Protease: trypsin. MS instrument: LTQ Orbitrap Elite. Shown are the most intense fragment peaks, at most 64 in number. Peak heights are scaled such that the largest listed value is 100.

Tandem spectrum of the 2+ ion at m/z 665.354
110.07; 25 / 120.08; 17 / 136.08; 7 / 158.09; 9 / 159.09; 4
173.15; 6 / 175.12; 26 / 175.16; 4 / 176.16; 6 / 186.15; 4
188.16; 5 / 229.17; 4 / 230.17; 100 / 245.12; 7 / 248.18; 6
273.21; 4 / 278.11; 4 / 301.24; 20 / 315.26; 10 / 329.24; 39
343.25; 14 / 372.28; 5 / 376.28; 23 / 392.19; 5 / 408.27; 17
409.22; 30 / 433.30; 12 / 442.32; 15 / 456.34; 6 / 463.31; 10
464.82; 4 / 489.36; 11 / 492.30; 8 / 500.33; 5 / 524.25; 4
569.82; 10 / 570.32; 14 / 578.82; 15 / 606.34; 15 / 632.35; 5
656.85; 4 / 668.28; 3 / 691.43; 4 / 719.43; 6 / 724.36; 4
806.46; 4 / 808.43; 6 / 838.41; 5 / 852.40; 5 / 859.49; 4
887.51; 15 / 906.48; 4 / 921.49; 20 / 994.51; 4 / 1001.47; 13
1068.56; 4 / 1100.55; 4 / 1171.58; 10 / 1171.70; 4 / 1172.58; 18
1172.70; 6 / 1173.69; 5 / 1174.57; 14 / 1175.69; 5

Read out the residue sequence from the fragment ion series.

The precursor sits at m/z 665.354 with charge 2+, so the neutral mass is 1328.693 Da.

y ladder as read from the C-terminus, with water plus a proton (19.018) as the base:
y1 175.12: +156.10 = R
y3 409.22: +234.10 = a gap consistent with A + Y, or F + S, or H + P
y4 524.25: +115.03 = D
y6 724.36: +200.11 = a gap consistent with L/I + S, or T + V
y7 838.41: +114.05 = N
y8 1001.47: +163.06 = Y
Last y ion to MH+: 328.23 = V with the terminal +229.16

With a proton (1.007) as the starting point, the b ladder from the N-terminus reads:
b1 329.24: +328.23 = V with the terminal +229.16
b2 492.30: +163.06 = Y
b3 606.34: +114.04 = N
b4 719.43: +113.09 = L/I
b5 806.46: +87.03 = S
b6 921.49: +115.03 = D
b7 1068.56: +147.07 = F
Gap from the last b ion to MH+ - H2O: 243.13 = a gap consistent with R + S

b 1068.56 plus y 175.12 differs from the neutral mass plus two protons by 87.03 = S

The peptide matched here is [+229.1629]-VYNISDFSR; its mass is calculated as 1328.693 Da. Note that the steps do not separate L from I.

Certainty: high, 99%
Ion assignments: 120.08 (F immonium), 136.08 (Y immonium), 158.09 (y1-NH3), 175.12 (y1), 230.17 (cleaved tag), 245.12 (y2-NH3), 301.24 (a1), 329.24 (b1), 392.19 (y3-NH3), 409.22 (y3), 492.30 (b2), 524.25 (y4), 606.34 (b3), 691.43 (a4), 719.43 (b4), 724.36 (y6), 806.46 (b5), 838.41 (y7), 921.49 (b6), 1001.47 (y8), 1068.56 (b7)